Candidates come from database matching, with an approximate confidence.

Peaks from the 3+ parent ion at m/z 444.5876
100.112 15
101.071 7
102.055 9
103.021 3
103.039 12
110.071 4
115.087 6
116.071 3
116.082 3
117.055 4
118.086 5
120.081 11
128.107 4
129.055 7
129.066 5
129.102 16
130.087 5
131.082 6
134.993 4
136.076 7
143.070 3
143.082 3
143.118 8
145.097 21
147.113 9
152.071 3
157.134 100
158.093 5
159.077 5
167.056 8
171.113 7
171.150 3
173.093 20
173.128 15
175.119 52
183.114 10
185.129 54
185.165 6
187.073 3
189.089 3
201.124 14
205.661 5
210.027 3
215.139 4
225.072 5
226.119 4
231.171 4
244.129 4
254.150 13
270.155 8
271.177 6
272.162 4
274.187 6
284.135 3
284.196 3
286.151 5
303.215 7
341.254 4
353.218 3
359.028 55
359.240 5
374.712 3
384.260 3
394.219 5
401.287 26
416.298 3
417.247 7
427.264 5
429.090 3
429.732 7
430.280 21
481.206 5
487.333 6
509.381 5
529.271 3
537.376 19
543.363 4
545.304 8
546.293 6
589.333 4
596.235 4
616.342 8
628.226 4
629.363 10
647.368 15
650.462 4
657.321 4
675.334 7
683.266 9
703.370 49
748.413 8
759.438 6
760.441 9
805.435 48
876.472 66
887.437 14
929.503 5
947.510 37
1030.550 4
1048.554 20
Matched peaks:
ion	m/z
y1	175.119
y2	303.215
y3	416.298
y4	487.333
y5	647.368
y6	748.413
y6²⁺	374.712
y7	805.435
y8	876.472
y9	947.510
y10	1048.554
b2	185.129
b3	284.196
y1-NH3	158.093
y7-H2O²⁺	394.219
y8-H2O²⁺	429.732
y9-H2O	929.503
y10-H2O	1030.550
a2	157.134
AG-CO internal	101.071
AA-CO internal	115.087
AG internal	129.066
GT-CO internal	131.082
AA internal	143.082
TA-CO internal	145.097
GT internal	159.077
TA internal	173.093
VT-CO internal	173.128
VT-H2O internal	183.114
VT internal	201.124
TAA-H2O internal	226.119
TAA internal	244.129
VTA-H2O internal	254.150
VTA internal	272.162
Possible sequences:
- ALVTAAGTC[Carbamidomethyl]AIKR | confident, 99%
Formula: C56H102N18O17S
Monoisotopic mass: 1330.7391 Da
Cleavages seen: 11 of 12
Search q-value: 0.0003
Protein: Ribosome biogenesis ATPase RIX7 (RIX7, Q07844)
Protein positions: 419-431

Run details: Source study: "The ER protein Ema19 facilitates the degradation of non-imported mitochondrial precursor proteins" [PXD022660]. Organisms in this study: Chlamydomonas reinhardtii and Saccharomyces cerevisiae. Recorded for this sample: material: cell lysate; medium: full medium with 2% glucose; extract: GFP-Trap co-immunoprecipitation, on-bead tryptic digest. Proteins were proteolysed with trypsin. The data come from Q Exactive HF. Fragments with a clear isotope pattern were recalculated as singly charged ions.